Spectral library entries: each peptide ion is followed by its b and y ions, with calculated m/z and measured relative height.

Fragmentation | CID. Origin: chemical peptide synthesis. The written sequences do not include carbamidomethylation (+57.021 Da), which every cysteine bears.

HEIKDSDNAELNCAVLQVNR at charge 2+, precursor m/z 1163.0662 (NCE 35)
<peaks>
(825.374,100) = b7+
(1500.759,68) = y13+
(629.373,58) = y5+
(1073.552,58) = y9+
(1186.636,52) = y10+
(1702.818,36) = y15+
(728.441,35) = y6+
(959.509,35) = y8+
(1139.496,32) = b10+
(516.289,26) = y4+
(1315.679,26) = y11+
(799.478,23) = y7+
(1010.454,21) = b9+
(1076.010,21) = b19++
(623.315,20) = b5+
(1252.580,20) = b11+
(1386.716,20) = y12+
(1817.845,20) = y16+
(388.230,17) = y3+
(1696.760,17) = b15+
(508.288,15) = b4+
(808.396,15) = y14++
(939.417,15) = b8+
(1809.844,14) = b16+
(380.193,12) = b3+
(1366.623,12) = b12+
(1597.691,9) = b14+
(1945.940,9) = y17+
(710.347,8) = b6+
(1094.537,8) = y19++
(1615.786,8) = y14+
(969.455,6) = b17++
(683.815,5) = b12++
(905.425,5) = b16++
(1018.989,5) = b18++
(1526.654,5) = b13+
(1937.902,5) = b17+
(570.252,3) = b10++
(593.822,3) = y10++
(693.862,3) = y12++
(763.831,3) = b13++
(750.883,2) = y13++
(909.426,2) = y16++
</peaks>

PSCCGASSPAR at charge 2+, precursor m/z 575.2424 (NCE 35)
<peaks>
(805.362,100) = y8+
(645.331,99) = y7+
(483.200,75) = y9++
(517.273,74) = y5+
(965.393,70) = y9+
(343.209,56) = y3+
(430.241,51) = y4+
(526.716,50) = y10++
(588.310,47) = y6+
(1052.425,36) = y10+
(562.175,32) = b5+
(505.153,23) = b4+
(633.212,23) = b6+
(807.276,17) = b8+
(345.123,16) = b3+
(403.185,16) = y8++
(185.092,14) = b2+
(175.119,13) = y1+
(720.244,10) = b7+
(975.366,9) = b10+
(259.140,5) = y5++
(246.156,4) = y2+
(323.169,3) = y7++
(294.659,2) = y6++
</peaks>

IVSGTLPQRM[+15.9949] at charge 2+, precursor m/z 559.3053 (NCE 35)
<peaks>
(547.266,100) = y4+
(905.451,53) = y8+
(453.229,33) = y8++
(571.345,23) = b6+
(660.350,17) = y5+
(213.160,14) = b2+
(818.419,10) = y7+
(458.261,9) = b5+
(502.763,8) = y9++
(952.557,7) = b9+
(300.192,5) = b3+
(761.397,5) = y6+
(322.154,4) = y2+
(476.782,4) = b9++
(166.053,3) = y1+
(450.213,3) = y3+
(409.713,2) = y7++
(796.456,2) = b8+
(357.213,1) = b4+
</peaks>

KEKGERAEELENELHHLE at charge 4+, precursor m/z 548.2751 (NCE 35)
<peaks>
(540.266,100) = y13+++
(681.680,94) = b17+++
(687.999,91) = y17+++
(643.985,76) = b16+++
(771.873,74) = b13++
(650.331,63) = b11++
(535.262,57) = y4+
(707.352,43) = b12++
(644.985,41) = y16+++
(896.945,32) = b15++
(446.220,27) = y7++
(585.809,27) = b10++
(648.346,25) = y5+
(324.677,16) = y5++
(398.203,16) = y3+
(514.918,15) = b13+++
(598.299,14) = b15+++
(828.415,13) = b14++
(529.267,12) = b9++
(261.145,10) = y2+
(891.432,9) = y7+
(471.904,8) = b12+++
(777.389,8) = y6+
(510.741,7) = y8++
(602.287,6) = y15+++
(268.135,5) = y4++
(433.889,5) = b11+++
(464.746,5) = b8++
(567.283,5) = y9++
(258.145,4) = b2+
(631.804,4) = y10++
(902.927,4) = y15++
(389.198,3) = y6++
(572.304,3) = b5+
(583.280,3) = y14+++
(731.844,3) = y12++
(874.416,3) = y14++
(243.473,2) = b6+++
(353.181,2) = b9+++
(364.706,2) = b6++
(386.240,2) = b3+
(390.875,2) = b10+++
(400.225,2) = b7++
(696.326,2) = y11++
(965.474,2) = b16++
(222.134,1) = b4++
(728.405,1) = b6+
(809.895,1) = y13++
(966.974,1) = y16++
(1020.474,1) = y8+
</peaks>

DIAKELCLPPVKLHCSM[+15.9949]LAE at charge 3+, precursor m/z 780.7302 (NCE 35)
<peaks>
(943.492,100) = b8+
(670.377,82) = b6+
(699.349,80) = y12++
(1005.004,49) = b17++
(830.408,36) = b7+
(807.955,28) = b14++
(726.280,26) = y6+
(956.970,26) = y16++
(1056.536,25) = y18++
(1061.547,22) = b18++
(1097.065,17) = b19++
(739.426,16) = b13++
(931.487,13) = b16++
(1040.544,13) = b9+
(887.971,12) = b15++
(892.449,12) = y15++
(520.776,11) = b9++
(650.823,11) = y11++
(682.884,11) = b12++
(472.250,9) = b8++
(602.297,9) = y10++
(618.836,9) = b11++
(1300.639,9) = y11+
(479.217,8) = y4+
(557.293,8) = b5+
(863.339,8) = y7+
(976.423,8) = y8+
(1021.018,8) = y17++
(415.707,7) = b7++
(428.250,7) = b4+
(569.302,7) = b10++
(835.907,7) = y14++
(1104.518,7) = y9+
(1236.666,7) = b11+
(1397.692,7) = y12+
(300.155,4) = b3+
(332.182,4) = y3+
(552.762,4) = y9++
(755.891,4) = y13++
(229.118,3) = b2+
(566.249,3) = y5+
(1113.078,3) = y19++
(1203.586,3) = y10+
</peaks>

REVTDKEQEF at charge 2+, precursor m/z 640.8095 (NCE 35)
<peaks>
(601.294,100) = b5+
(558.270,78) = b9++
(729.389,51) = b6+
(858.432,46) = b7+
(486.267,35) = b4+
(385.219,33) = b3+
(680.325,27) = y5+
(493.749,26) = b8++
(562.759,17) = y9++
(986.490,15) = b8+
(286.151,12) = b2+
(429.719,10) = b7++
(423.187,9) = y3+
(795.352,9) = y6+
(295.129,7) = y2+
(498.238,6) = y8++
(896.400,6) = y7+
(365.198,4) = b6++
(552.230,3) = y4+
(340.666,2) = y5++
(1115.533,2) = b9+
(398.180,1) = y6++
</peaks>

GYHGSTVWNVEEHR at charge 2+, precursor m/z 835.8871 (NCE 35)
<peaks>
(725.845,100) = y12++
(969.454,67) = y7+
(1313.623,41) = y11+
(783.374,33) = y6+
(702.321,26) = b7+
(1068.522,19) = y8+
(1169.570,19) = y9+
(570.263,17) = y4+
(1256.602,16) = y10+
(312.178,15) = y2+
(657.315,14) = y11++
(888.400,14) = b8+
(1101.511,14) = b10+
(1230.554,12) = b11+
(1359.596,12) = b12+
(441.220,11) = y3+
(669.331,11) = y5+
(358.151,10) = b3+
(585.289,8) = y9++
(603.252,8) = b6+
(1496.655,8) = b13+
(415.172,7) = b4+
(1002.443,7) = b9+
(502.204,6) = b5+
(807.376,5) = y13++
(628.805,2) = y10++
(748.831,2) = b13++
(444.704,1) = b8++
</peaks>

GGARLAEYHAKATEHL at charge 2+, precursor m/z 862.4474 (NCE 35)
<peaks>
(796.900,100) = b15++
(1154.607,27) = b11+
(655.352,24) = b7+
(728.371,18) = b14++
(955.474,18) = b9+
(1455.734,18) = b14+
(769.420,16) = y7+
(570.288,15) = y5+
(1026.512,15) = b10+
(1069.542,13) = y9+
(1225.644,13) = b12+
(698.383,12) = y6+
(818.416,11) = b8+
(269.161,8) = y2+
(499.251,7) = y4+
(906.479,7) = y8+
(526.310,4) = b6+
(398.203,3) = y3+
(1198.585,3) = y10+
(1326.691,3) = b13+
(342.188,2) = b4+
(455.272,2) = b5+
(613.325,2) = b12++
(805.426,1) = y14++
(1382.706,1) = y12+
</peaks>

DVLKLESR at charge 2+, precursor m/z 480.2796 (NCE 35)
<peaks>
(504.278,100) = y4+
(262.151,72) = y2+
(373.232,72) = y6++
(632.373,65) = y5+
(422.766,37) = y7++
(745.457,36) = y6+
(698.408,35) = b6+
(391.194,29) = y3+
(215.103,25) = b2+
(316.690,18) = y5++
(569.366,11) = b5+
(328.187,8) = b3+
(175.119,6) = y1+
(456.282,5) = b4+
(785.440,3) = b7+
(393.224,1) = b7++
</peaks>

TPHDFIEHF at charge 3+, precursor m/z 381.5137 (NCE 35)
<peaks>
(521.243,100) = y8++
(432.188,36) = y3+
(545.272,22) = y4+
(489.227,16) = b8++
(598.262,15) = b5+
(299.635,13) = b5++
(346.674,11) = y5++
(166.086,10) = y1+
(226.100,9) = b4++
(451.194,9) = b4+
(273.140,7) = y4++
(472.717,7) = y7++
(692.340,6) = y5+
(356.177,5) = b6++
(303.145,4) = y2+
(336.167,4) = b3+
(404.187,2) = y6++
(807.367,2) = y6+
(840.389,1) = b7+
</peaks>